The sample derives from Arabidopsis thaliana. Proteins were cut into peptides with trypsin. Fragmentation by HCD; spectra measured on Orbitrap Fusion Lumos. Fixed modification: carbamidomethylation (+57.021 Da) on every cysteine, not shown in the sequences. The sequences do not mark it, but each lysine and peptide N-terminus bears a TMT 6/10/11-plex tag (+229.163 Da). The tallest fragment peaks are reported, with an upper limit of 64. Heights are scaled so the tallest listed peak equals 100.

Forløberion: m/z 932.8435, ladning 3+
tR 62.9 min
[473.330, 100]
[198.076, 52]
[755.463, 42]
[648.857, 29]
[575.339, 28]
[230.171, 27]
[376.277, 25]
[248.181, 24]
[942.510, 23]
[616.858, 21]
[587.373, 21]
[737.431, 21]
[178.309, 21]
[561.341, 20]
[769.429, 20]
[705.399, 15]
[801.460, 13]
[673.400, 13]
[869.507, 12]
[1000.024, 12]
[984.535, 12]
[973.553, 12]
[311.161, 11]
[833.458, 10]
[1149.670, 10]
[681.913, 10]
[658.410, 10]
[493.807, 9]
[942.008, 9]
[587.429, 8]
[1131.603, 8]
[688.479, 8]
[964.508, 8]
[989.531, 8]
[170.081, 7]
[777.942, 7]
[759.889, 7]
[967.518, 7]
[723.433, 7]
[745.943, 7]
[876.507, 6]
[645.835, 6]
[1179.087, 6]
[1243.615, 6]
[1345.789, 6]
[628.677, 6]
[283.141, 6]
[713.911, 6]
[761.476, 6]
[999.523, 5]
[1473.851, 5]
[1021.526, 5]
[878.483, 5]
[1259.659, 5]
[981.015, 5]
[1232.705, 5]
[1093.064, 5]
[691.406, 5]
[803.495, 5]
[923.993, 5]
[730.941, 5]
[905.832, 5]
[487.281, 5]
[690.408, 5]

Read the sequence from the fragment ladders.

The precursor at m/z 932.8435 with charge 3+ has a neutral mass of 2795.509 Da.

y series (read from the C-terminus; start 19.018, water plus a proton):
y1 376.277: +357.259 = K(+229.16)
y2 473.330: +97.053 = P
y3 587.373: +114.043 = N
y4 658.410: +71.037 = A
y5 755.463: +97.053 = P
y6 869.507: +114.044 = N
y7 984.535: +115.028 = D
y8 1131.603: +147.068 = F
y9 1259.659: +128.056 = Q
Difference between MH+ and the last y ion: 1536.86 = a gap, not read here

b ladder (N-terminus first), start = proton (1.007):
b1 587.429: +586.422 = K(+229.16) with the terminal +229.16
b2 688.479: +101.050 = T
b(n) 1149.670: +461.191 = a gap, not read here

Across the two ladders, b 1149.670 to the complement of y 1259.659: 388.19 = a gap, not read here

What the steps support is KT[461.191 Da][388.19 Da]QFDNPANPK; they leave the rest open.

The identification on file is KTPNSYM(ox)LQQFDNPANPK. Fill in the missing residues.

The gap of 461.191 is PNSY, calculated 461.191.
The gap of 388.19 is M(ox)LQ, calculated 388.178.
Total: 2795.488 Da calculated, 2795.509 Da from the precursor.

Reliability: good, 90%
Fragment matches: 376.277 [y1 +K] | 473.330 [y2 +P] | 587.373 [y3 +N] | 658.410 [y4 +A] | 755.463 [y5 +P] | 869.507 [y6 +N] | 984.535 [y7 +D] | 1131.603 [y8 +F] | 1259.659 [y9 +Q] | 587.429 [b1 +K] | 688.479 [b2 +T] | 493.807 [b5++ +PNS] | 1149.670 [b6 +Y] | 575.339 [b6++] | 648.857 [b7++ +M(ox)] | 705.399 [b8++ +L] | 769.429 [b9++ +Q] | 833.458 [b10++ +Q] | 964.508 [b12++ +FD] | 1021.526 [b13++ +N] | 1232.705 [b7-CH4SO] | 1345.789 [b8-CH4SO] | 1473.851 [b9-CH4SO] | 283.141 [int(NPA)] | 230.171 [tag ion]